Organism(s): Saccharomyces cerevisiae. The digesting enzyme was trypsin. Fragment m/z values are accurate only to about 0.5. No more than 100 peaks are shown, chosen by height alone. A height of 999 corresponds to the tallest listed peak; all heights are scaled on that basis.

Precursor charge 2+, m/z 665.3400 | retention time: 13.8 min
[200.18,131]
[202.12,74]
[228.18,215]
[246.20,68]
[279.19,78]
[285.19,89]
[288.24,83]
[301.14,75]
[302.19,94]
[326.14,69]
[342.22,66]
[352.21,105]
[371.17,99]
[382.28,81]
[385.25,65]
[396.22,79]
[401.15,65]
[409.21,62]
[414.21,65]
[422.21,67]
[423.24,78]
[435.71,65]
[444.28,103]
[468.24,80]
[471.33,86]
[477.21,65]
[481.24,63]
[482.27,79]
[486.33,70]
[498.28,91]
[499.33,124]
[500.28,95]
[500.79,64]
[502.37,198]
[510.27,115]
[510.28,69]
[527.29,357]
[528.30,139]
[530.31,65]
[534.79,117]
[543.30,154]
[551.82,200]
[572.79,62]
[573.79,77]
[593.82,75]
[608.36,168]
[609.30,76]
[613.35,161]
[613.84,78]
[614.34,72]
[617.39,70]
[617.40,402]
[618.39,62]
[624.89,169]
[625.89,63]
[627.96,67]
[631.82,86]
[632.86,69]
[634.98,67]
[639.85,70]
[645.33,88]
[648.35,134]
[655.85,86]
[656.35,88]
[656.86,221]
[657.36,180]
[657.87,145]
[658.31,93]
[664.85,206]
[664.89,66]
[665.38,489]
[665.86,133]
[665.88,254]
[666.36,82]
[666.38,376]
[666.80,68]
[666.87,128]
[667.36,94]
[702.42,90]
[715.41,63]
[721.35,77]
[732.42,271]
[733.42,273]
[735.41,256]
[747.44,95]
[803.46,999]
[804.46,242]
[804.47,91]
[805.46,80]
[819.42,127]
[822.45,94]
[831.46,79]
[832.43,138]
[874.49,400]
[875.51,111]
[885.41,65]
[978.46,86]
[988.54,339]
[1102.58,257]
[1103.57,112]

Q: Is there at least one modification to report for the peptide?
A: The answer is no.

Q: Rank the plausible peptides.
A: NINNAADDTILR 99%

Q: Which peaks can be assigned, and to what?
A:
y2: 288.24
y4: 502.37
y5: 617.40
y6: 732.42
y7: 803.46
y8: 874.49
y9: 988.54
y10: 1102.58
y10++: 551.82
y11++: 608.36
b2: 228.18
b3: 342.22
b5: 527.29
y6-NH3: 715.41
b5-NH3: 510.27
a2: 200.18
a5: 499.33
parent-H2O++: 656.35
b5 M+1: 528.30
y5 M+1: 618.39
y7 M+1: 804.46
y8 M+1: 875.51
y10 M+1: 1103.57